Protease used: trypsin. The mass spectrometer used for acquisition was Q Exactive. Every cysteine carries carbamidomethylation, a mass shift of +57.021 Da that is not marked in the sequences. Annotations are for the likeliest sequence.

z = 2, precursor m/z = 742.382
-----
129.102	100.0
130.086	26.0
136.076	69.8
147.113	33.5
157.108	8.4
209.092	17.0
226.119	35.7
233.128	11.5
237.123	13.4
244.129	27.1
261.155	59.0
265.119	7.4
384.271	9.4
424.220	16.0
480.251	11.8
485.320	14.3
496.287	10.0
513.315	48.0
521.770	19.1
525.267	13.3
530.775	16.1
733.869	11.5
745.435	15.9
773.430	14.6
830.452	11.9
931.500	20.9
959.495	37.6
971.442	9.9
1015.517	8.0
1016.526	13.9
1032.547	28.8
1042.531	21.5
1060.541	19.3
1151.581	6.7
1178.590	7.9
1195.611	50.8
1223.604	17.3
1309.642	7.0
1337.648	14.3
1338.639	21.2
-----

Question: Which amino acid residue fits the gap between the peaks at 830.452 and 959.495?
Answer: The gap amounts to 129.043; the matching residue is glutamate (E) at residue mass 129.043.

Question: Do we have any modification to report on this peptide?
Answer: No, none to report.

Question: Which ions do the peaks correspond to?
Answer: 147.113 [y1 +K], 261.155 [y2 +N], 424.220 [y3 +Y], 525.267 [y4 +T], 971.442 [y8], 384.271 [b3 +RKV], 513.315 [b4 +E], 773.430 [b6 +PY], 830.452 [b7 +G], 959.495 [b8 +E], 480.251 [b8^2+], 1060.541 [b9 +T], 530.775 [b9^2+], 1223.604 [b10 +Y], 1337.648 [b11 +N], 129.102 [y1-H2O], 130.086 [y1-NH3], 244.129 [y2-NH3], 1309.642 [y11-H2O], 496.287 [b4-NH3], 1042.531 [b9-H2O], 521.770 [b9-H2O^2+], 485.320 [a4], 745.435 [a6], 931.500 [a8], 1032.547 [a9], 1195.611 [a10], 733.869 [p-NH3^2+], 237.123 [internal-TY-CO], 265.119 [internal-TY], 136.076 [immonium Y]

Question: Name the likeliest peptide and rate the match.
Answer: RKVEPYGETYNK
Estimated probability: 99%

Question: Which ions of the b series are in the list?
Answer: b3, b4, b6, b7, b8, b9, b10 and b11.

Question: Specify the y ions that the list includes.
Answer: y1, y2, y3, y4 and y8.

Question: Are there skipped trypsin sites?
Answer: 2 found, after R1 and K2.